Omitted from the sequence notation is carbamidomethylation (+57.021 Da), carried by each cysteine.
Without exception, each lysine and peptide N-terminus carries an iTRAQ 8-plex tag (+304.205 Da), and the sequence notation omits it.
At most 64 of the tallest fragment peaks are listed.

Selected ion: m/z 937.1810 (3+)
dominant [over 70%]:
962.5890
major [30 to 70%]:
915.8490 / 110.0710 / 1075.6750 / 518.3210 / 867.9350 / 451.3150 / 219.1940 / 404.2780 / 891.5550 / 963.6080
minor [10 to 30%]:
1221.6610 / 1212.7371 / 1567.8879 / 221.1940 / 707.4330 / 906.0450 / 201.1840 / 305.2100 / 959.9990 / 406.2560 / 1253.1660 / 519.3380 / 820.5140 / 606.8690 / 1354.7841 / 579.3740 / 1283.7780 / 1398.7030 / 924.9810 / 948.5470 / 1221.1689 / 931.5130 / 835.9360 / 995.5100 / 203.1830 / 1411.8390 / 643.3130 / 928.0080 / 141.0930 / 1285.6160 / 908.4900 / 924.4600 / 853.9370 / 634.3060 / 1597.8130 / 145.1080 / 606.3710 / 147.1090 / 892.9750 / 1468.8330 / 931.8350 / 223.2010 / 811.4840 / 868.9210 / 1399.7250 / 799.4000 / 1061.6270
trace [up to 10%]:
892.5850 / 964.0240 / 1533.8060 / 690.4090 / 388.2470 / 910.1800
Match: TISSSQM(ox)ETIQAHIAALQQK, 99%
Mods: oxidation on M7; Calculated mass: 2808.5265 Da; Matched intensity: 54%; Cleavages seen: 15 of 19; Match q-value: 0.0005; Source protein: Transketolase-like pyrimidine-binding domain-containing protein (PTTT1_LOCUS10508, A0A8J9SH34); Protein positions: 397-416; Organism: Phaeodactylum tricornutum; Order not fixed by the main ion series: S4-Q6, M7-T9
Ion assignments: 110.0710: immonium H, 305.2100: whole tag, 406.2560: b1, 451.3150: y1, 519.3380: b2, 579.3740: y2, 606.3710: b3, 606.8690: y8^2, 690.4090: y3-NH3, 707.4330: y3, 820.5140: y4, 867.9350: b13^2, 891.5550: y5, 908.4900: b6, 915.8490: precursor-CH4SO^3, 924.4600: b14^2, 931.5130: precursor-NH3^3, 959.9990: b15^2, 962.5890: y6, 995.5100: b16^2, 1075.6750: y7, 1212.7371: y8, 1283.7780: y9, 1285.6160: b9, 1398.7030: b10, 1411.8390: y10, 1533.8060: b12-CH4SO, 1597.8130: b12

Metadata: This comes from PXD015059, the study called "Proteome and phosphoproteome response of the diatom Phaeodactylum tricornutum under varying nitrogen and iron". Source species: Phaeodactylum tricornutum. Sample conditions: material: cells. Protein cleavage by trypsin. Which instrument? LTQ Orbitrap Velos.